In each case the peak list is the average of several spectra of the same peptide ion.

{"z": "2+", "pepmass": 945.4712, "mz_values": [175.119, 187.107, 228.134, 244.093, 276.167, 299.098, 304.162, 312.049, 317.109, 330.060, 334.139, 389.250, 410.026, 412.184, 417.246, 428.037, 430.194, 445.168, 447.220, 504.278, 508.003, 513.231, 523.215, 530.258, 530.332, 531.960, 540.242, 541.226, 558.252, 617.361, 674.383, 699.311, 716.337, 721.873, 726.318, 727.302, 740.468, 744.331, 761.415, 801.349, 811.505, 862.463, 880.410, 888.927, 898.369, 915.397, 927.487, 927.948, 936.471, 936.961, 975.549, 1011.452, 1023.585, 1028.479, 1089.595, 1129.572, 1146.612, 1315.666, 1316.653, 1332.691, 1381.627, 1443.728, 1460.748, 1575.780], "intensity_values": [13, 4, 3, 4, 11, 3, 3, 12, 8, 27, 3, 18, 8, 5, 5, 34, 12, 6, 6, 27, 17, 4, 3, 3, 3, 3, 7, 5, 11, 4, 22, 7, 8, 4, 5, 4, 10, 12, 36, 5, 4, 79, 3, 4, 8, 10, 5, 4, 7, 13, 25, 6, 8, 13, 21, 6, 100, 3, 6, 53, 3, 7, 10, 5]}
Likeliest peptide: IGGSDQWGNITSGIDLTR - near certain
Modifications: none; Calculated monoisotopic mass: 1888.9279 Da; Matched intensity: 75%; Taxon: Escherichia coli; Residues whose order the peaks leave open: none
What each peak is:
| m/z | ion |
|---|---|
| 175.119 | y1 |
| 228.134 | b3 |
| 244.093 | internal DQ |
| 276.167 | y2 |
| 317.109 | internal GGSD |
| 389.250 | y3 |
| 412.184 | b5-H2O |
| 430.194 | b5 |
| 504.278 | y4 |
| 530.258 | a6 |
| 540.242 | b6-H2O |
| 541.226 | b6-NH3 |
| 558.252 | b6 |
| 617.361 | y5 |
| 674.383 | y6 |
| 716.337 | a7 |
| 721.873 | y13-H2O++ |
| 726.318 | b7-H2O |
| 727.302 | b7-NH3 |
| 744.331 | b7 |
| 761.415 | y7 |
| 801.349 | b8 |
| 862.463 | y8 |
| 880.410 | y17-NH3++ |
| 888.927 | y17++ |
| 898.369 | b9-NH3 |
| 915.397 | b9 |
| 936.471 | p-H2O++ |
| 936.961 | p-NH3++ |
| 975.549 | y9 |
| 1011.452 | b10-NH3 |
| 1028.479 | b10 |
| 1089.595 | y10 |
| 1146.612 | y11 |
| 1315.666 | y12-NH3 |
| 1332.691 | y12 |
| 1443.728 | y13-NH3 |
| 1460.748 | y13 |
| 1575.780 | y14 |

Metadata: Origin (species): Escherichia coli. Ion dissociation was performed by HCD.